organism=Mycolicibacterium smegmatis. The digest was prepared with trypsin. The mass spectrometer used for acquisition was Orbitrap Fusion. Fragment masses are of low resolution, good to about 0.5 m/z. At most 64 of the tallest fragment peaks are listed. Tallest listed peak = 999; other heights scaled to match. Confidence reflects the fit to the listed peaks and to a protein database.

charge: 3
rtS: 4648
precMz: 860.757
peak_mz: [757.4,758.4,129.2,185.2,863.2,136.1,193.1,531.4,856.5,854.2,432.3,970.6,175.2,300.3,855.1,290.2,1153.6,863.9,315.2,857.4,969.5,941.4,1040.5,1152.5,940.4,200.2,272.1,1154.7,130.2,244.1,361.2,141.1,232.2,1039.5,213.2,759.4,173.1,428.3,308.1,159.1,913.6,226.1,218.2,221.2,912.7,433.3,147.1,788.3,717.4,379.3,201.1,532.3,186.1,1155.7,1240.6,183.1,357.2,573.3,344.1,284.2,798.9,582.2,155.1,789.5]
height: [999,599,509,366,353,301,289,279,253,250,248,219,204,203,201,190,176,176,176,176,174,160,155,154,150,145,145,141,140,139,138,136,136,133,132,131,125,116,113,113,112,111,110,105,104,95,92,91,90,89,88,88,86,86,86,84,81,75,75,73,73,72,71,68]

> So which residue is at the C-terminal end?
Arginine, R.

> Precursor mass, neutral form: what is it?
Result 2579.249 Da; calc: (m/z − 1.00728) × 3.

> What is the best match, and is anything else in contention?
DRYFQDDVLSEDKLVPEGIEGR
Chance of being right: 0.99

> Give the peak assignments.
Imm-Y = 136.1, y1 = 175.2, b3++ = 218.2, y2 = 232.2, a2 = 244.1, b2 = 272.1, y3-NH3 = 344.1, y3 = 361.2, y7++ = 379.3, y5 = 531.4, y5 iso1 = 532.3, b4 = 582.2, y7 = 757.4, y7 iso1 = 758.4, y8 = 856.5, y8 iso1 = 857.4, b14++ = 863.2, b15++ = 912.7, b7 = 940.4, y9 = 969.5, b8 = 1039.5, b9 = 1152.5

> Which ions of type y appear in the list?
y1, y2, y3, y5, y7, y8 and y9.